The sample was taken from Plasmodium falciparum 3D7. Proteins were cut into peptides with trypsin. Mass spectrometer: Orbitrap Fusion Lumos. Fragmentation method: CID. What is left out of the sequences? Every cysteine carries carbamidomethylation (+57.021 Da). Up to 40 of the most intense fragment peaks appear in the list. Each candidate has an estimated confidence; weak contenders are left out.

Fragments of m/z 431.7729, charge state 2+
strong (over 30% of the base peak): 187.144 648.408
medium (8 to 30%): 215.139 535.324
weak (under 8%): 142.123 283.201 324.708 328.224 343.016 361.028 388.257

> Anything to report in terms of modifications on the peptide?
None to report.

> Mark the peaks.
y3 388.26, y4 535.32, y5 648.41, y5(2+) 324.71, b2 215.14, b3 328.22, a2 187.14

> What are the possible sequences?
TIIFIQK [0.90]

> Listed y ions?
y3, y4 and y5.

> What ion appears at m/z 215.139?
You are looking at b2 at m/z 215.139, which corresponds to the first 2 residues (TI), charge 1+.